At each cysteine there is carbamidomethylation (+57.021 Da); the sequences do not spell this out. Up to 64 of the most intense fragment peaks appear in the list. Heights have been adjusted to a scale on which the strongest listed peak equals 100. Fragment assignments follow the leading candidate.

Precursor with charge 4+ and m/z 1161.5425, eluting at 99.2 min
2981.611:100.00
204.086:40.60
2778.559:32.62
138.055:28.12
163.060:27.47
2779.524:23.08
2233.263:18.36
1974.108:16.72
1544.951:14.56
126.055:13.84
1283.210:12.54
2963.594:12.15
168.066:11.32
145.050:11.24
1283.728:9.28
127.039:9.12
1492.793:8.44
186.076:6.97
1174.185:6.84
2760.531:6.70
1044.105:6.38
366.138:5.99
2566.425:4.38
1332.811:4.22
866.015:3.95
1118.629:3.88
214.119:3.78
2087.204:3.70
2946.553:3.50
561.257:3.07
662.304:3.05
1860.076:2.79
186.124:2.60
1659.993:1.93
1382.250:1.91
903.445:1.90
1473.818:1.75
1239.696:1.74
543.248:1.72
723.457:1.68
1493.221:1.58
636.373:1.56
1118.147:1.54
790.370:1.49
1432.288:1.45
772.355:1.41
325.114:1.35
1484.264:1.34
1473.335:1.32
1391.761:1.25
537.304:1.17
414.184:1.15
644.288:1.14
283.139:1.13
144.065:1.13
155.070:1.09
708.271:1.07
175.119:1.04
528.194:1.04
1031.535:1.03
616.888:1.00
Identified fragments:
  138.06 ox HexNAc fragment
  144.07 ox HexNAc fragment
  168.07 ox HexNAc-2H2O
  175.12 y1
  186.08 ox HexNAc-H2O
  186.12 a2
  204.09 ox HexNAc
  214.12 b2
  283.14 b3-H2O
  366.14 ox HexHexNAc
  414.18 b4-H2O
  528.19 ox Hex2HexNAc
  723.46 y13++
  866.02 y16++
  1044.11 y19++
  1174.19 y21++
  1239.70 y22++
  1283.21 y23++
  1332.81 y12
  1544.95 y14
  1659.99 y15
  1860.08 y17
  1974.11 y18
  2087.20 y19
  2778.56 Y0
  2981.61 Y1
Call: N[Glycan:HexNAc2Hex9]VSMIFINEADVLTPGRPILPNIVR (strong)
Modified residues: an N-glycan of composition HexNAc2Hex9 on N1
Molecular formula: C195H324N36O90S
Error: -4.2 ppm
Intensity explained: 63%
From protein: UDP-glucuronosyltransferase 1-3 (LOC413043, A0A7M7MKM0)
Order not shown by the fragments: N1-V2, I5-F6, T14-V24

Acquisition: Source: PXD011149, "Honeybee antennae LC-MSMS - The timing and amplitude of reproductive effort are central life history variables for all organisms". Biological source: Apis mellifera. Digest: trypsin. The instrument in this experiment was Q Exactive.